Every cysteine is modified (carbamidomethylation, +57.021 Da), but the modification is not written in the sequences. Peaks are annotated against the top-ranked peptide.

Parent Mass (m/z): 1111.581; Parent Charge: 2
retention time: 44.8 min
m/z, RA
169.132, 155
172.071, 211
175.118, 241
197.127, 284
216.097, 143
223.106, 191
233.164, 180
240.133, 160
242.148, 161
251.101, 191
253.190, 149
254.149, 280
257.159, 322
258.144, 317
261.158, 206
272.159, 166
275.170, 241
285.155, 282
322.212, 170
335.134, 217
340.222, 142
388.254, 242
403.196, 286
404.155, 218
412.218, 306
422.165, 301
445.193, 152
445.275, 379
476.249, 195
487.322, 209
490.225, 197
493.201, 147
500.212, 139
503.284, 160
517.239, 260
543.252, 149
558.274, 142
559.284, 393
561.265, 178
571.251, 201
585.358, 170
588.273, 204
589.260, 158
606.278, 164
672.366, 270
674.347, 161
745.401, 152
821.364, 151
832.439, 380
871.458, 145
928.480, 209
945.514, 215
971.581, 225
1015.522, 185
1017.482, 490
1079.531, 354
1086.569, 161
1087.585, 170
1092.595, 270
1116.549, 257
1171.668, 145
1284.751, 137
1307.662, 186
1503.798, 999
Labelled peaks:
233.164: a2
257.159: y2-18
258.144: y2-17
261.158: b2
275.170: y2
388.254: y3
445.275: y4
971.581: y9
1116.549: b10-64
1171.668: y11
1284.751: y12
Shortlist:
* IFESNSIM(+15.99)LEAALQTIGIQK: 90%
PTMs: oxidation on M8 | Molecular formula: C98H164N24O32S | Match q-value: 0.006

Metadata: Organism: Flavobacterium johnsoniae UW101. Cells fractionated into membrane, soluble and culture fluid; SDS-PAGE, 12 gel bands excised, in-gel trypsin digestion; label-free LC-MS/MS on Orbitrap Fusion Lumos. Proteins were cut into peptides with trypsin. Instrument | Orbitrap Fusion Lumos.